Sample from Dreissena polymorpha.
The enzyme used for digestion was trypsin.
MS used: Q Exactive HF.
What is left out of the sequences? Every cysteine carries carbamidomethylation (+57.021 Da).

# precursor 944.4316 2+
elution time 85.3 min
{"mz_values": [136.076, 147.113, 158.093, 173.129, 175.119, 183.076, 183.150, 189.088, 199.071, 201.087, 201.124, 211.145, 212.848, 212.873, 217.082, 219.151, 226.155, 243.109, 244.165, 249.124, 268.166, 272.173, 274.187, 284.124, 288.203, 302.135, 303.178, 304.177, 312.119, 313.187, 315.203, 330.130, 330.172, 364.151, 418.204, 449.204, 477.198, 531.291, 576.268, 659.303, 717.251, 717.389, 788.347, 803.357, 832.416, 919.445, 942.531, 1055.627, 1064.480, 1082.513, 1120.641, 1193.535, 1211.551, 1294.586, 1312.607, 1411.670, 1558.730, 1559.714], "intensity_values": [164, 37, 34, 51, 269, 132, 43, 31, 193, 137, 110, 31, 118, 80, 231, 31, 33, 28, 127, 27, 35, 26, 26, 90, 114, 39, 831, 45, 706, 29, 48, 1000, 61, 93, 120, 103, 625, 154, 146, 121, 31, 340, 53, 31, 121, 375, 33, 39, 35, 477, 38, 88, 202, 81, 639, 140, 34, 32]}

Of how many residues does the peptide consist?
17 amino acid residues.

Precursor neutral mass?
1886.849 Da, obtained as 2 × (m/z − 1.00728).

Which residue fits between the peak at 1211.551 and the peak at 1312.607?
A difference of 101.056 is observed; it matches threonine (T), residue mass 101.048.

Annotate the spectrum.
136.076 [Y immonium], 158.093 [y1-NH3], 173.129 [int. VT-CO], 175.119 [y1], 183.076 [b2-H2O], 189.088 [int. SE-CO], 199.071 [int. SE-H2O], 201.087 [b2], 201.124 [int. VT], 217.082 [int. SE], 302.135 [a3], 303.178 [y3], 312.119 [b3-H2O], 330.130 [b3], 364.151 [int. SEF], 418.204 [y4], 449.204 [a4], 477.198 [b4], 531.291 [y5], 576.268 [b5], 659.303 [b6-H2O], 717.389 [y7], 788.347 [b7-H2O], 832.416 [y8], 919.445 [y9], 1082.513 [y10], 1193.535 [y11-H2O], 1211.551 [y11], 1294.586 [y12-H2O], 1312.607 [y12], 1411.670 [y13], 1558.730 [y14]

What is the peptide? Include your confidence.
(+42.01)-ASEFVTEYSDSVLDGAR
Estimated probability: 99%

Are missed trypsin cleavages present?
The peptide contains none.